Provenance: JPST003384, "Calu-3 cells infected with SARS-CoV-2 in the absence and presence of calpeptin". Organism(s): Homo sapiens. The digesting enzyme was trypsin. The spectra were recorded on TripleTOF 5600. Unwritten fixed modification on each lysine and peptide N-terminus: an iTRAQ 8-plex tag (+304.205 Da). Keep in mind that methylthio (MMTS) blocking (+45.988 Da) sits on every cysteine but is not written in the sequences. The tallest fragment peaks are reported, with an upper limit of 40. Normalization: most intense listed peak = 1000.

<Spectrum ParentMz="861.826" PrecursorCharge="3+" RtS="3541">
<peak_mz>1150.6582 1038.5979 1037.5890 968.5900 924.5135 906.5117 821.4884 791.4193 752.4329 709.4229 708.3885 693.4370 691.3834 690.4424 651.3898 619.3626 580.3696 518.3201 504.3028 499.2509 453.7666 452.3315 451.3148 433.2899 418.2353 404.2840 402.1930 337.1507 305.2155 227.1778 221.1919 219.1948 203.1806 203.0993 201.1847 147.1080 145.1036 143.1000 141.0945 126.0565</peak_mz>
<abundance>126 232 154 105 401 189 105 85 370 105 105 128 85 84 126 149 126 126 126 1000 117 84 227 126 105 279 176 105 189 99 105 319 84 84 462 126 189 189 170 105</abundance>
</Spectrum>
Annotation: 402.1930 [y4]; 499.2509 [y5 +P]; 404.2840 [b1 +V]; 518.3201 [b2 +N]; 619.3626 [b3 +T]; 924.5135 [b6 +FSA]; 1037.5890 [b7 +L]; 1150.6582 [b8 +L]; 708.3885 [y10-H2O++]; 821.4884 [y12-H2O++]; 906.5117 [b6-H2O]
Suggested sequence: VNTFSALLLEPYKPPSAQ [90%]
Modified residues: only the fixed ones; Share of listed intensity explained: 39%; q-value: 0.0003; Protein match: ATPase GET3 (GET3, O43681); Residues: 331-348; Protein's organism: Homo sapiens; Precursor neutral mass: 2582.456 Da; Residues whose order the peaks leave open: F4-A6, L9-K13, P15-Q18